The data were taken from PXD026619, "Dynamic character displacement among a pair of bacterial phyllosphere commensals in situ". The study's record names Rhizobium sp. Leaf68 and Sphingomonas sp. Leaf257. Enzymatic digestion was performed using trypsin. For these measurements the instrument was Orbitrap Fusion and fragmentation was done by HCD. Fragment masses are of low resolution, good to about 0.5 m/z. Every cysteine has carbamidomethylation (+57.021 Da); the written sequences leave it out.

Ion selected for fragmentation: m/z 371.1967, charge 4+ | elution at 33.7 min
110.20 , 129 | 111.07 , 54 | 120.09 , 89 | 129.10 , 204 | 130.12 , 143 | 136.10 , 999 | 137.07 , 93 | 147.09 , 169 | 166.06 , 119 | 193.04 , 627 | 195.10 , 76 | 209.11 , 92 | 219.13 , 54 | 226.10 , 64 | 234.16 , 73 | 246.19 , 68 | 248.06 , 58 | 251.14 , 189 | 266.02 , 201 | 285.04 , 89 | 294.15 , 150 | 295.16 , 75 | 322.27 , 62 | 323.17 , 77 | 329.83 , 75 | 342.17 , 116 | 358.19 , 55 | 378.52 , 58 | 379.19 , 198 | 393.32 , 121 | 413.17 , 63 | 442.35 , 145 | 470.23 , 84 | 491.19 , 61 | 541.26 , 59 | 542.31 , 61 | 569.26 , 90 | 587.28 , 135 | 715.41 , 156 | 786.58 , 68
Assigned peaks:
110.20  imm H
120.09  imm F
129.10  y1-H2O
136.10  imm Y
147.09  y1
193.04  a2
246.19  y2
294.15  y5++
329.83  y6++
358.19  y7++
393.32  y3
442.35  y9++
542.31  b5
569.26  y5-H2O
587.28  y5
715.41  y7
786.58  y8
Best candidate: GYIHAGPAGAGHFVK, probability 0.99
Elemental formula: C69H100N20O17 | Theoretical neutral mass: 1480.7575 Da | Bond coverage: 9 of 14 | Precursor neutral mass: 1480.758 Da | Residues the ladder does not order: G1-A5, G11-H12